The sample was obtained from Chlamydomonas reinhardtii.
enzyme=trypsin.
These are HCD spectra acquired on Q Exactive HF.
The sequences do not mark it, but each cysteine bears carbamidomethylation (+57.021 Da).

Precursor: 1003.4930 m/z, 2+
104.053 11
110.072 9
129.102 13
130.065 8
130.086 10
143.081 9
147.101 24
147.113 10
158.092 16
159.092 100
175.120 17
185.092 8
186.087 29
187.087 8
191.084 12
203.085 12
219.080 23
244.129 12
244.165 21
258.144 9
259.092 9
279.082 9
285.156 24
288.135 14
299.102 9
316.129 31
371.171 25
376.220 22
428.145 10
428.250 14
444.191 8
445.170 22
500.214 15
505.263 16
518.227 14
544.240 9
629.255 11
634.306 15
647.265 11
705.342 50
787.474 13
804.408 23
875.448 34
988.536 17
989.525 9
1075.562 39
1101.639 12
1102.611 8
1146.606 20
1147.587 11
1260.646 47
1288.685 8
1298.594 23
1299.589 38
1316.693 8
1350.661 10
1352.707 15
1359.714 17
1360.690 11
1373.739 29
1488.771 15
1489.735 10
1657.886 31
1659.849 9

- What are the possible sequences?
  TTWEEVNASLAVAEETQK
Chance of being right: 99%

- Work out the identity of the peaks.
  129.10: y(1)-H2O+, 130.09: y(1)-NH3+, 147.11: y(1)+, 158.09: int NA-CO, 159.09: immonium W, 185.09: b(2)-H2O+, 186.09: int NA, 258.14: y(2)-NH3+, 259.09: int EE, 285.16: int VNA, 288.14: int TW, 316.13: int WE, 371.17: b(3)-H2O+, 376.22: y(3)+, 445.17: int WEE, 500.21: b(4)-H2O+, 505.26: y(4)+, 518.23: b(4)+, 544.24: int WEEV, 629.26: b(5)-H2O+, 634.31: y(5)+, 647.27: b(5)+, 705.34: y(6)+, 804.41: y(7)+, 875.45: y(8)+, 988.54: y(9)+, 1075.56: y(10)+, 1146.61: y(11)+, 1260.65: y(12)+, 1359.71: y(13)+, 1488.77: y(14)+

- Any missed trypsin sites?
  None.

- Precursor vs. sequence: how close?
  Against the calculated m/z of 1003.4893, the error is +3.7 ppm.

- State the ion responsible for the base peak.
  Peak m/z 159.092 -> immonium W: the immonium ion of tryptophan.

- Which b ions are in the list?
  b4 and b5.